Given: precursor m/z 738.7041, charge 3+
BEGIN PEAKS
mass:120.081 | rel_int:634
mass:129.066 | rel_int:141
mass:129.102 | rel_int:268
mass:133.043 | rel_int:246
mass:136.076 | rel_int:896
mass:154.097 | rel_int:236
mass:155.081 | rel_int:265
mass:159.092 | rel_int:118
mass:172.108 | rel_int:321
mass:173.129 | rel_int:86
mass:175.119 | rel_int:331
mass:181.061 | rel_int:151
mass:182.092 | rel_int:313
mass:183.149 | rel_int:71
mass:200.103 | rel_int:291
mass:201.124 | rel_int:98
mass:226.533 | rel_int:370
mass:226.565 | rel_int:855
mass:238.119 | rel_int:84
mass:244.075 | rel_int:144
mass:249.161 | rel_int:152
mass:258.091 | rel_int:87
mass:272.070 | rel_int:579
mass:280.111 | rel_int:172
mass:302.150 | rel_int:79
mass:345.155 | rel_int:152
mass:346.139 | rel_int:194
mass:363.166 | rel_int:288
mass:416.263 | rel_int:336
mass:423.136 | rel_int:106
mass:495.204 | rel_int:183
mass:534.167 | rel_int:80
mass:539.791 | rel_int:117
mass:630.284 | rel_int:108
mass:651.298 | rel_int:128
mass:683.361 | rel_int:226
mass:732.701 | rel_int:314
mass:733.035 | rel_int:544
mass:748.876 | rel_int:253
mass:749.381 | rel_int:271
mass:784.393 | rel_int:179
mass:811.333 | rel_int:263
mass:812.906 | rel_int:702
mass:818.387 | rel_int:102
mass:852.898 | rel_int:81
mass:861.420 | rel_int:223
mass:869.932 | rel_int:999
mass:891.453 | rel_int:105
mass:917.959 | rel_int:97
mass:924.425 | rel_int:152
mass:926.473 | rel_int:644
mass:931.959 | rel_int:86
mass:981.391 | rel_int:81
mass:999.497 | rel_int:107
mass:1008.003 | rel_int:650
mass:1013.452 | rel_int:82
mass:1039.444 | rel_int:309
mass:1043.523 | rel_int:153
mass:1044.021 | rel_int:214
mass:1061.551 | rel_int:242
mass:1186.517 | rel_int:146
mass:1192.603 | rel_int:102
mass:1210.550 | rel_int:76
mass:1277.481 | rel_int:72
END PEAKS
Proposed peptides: {"QAYLNGAMGVMPFRFDQIR": "99%"}
PTMs: none | Elemental formula: C99H152N28O26S2 | Calculated mass: 2213.0874 Da | Mass error: +1.4 ppm | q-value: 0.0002 | Protein match: Beta-galactosidase (Ferpe_0848, H9UBS1) | Residues: 321-339
Peak assignments: 120.081 = Imm-F, 129.066 = int GA, 136.076 = Imm-Y, 172.108 = a2, 175.119 = y1, 182.092 = b2-H2O, 200.103 = b2, 345.155 = b3-H2O, 346.139 = b3-NH3, 363.166 = b3, 416.263 = y3, 539.791 = y8²⁺, 630.284 = b6-NH3, 683.361 = y11²⁺, 732.701 = prec-H2O³⁺, 733.035 = prec-NH3³⁺, 748.876 = y12²⁺, 749.381 = y12²⁺ M+1, 784.393 = y13²⁺, 812.906 = y14²⁺, 861.420 = y15-NH3²⁺, 869.932 = y15²⁺, 917.959 = y16-NH3²⁺, 926.473 = y16²⁺, 999.497 = y17-NH3²⁺, 1008.003 = y17²⁺, 1043.523 = y18²⁺, 1044.021 = y18²⁺ M+1, 1061.551 = y8-NH3, 1192.603 = y9-NH3

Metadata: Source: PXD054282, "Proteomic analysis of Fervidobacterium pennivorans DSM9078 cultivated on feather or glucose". The origin of the sample is Fervidobacterium pennivorans DSM 9078. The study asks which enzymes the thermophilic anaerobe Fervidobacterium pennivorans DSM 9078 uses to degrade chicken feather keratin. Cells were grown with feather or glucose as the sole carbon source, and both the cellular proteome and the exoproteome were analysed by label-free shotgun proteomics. The protein sample was treated with trypsin for digestion. Data acquired on Orbitrap Exploris 480.